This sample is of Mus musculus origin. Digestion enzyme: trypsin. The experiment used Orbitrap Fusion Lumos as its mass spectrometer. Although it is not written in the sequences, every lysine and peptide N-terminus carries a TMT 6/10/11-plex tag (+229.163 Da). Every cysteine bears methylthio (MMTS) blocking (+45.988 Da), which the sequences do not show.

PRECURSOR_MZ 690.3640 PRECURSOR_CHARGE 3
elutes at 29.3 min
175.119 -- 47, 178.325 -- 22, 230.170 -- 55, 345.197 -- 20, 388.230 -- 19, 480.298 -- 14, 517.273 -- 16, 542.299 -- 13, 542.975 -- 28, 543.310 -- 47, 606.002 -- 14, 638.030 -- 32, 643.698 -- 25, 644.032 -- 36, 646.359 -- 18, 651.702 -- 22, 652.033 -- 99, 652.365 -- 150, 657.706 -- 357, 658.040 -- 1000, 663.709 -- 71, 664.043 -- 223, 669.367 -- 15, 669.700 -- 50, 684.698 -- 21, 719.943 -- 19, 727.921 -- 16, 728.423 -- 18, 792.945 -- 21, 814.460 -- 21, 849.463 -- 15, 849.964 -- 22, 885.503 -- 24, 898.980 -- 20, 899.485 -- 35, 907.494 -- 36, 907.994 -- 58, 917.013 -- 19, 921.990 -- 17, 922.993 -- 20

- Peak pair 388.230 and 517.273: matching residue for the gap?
  The separation is 129.043, consistent with glutamate (E) at residue mass 129.043.

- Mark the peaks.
  175.12 y1+ +R, 388.23 y3+ +NV, 517.27 y4+ +E, 345.20 b1+ +D, 542.30 y9-H3PO4++, 727.92 b9-H3PO4++, 849.46 b11-H3PO4++, 657.71 precursor-H3PO4+++, 684.70 precursor-NH3+++, 230.17 tag ion, 728.42 b9-H3PO4++ M+1, 849.96 b11-H3PO4++ M+1

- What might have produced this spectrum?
  DKGEVIRES[+79.9663]ENVR
Confidence in the match: 0.99
Other possibilities: none in contention

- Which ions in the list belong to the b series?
  b1.

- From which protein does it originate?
  Titin (Ttn, A2ASS6), residues 7475 to 7487.

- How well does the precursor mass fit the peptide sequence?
  Theoretical m/z 690.3646; mass error -0.9 ppm.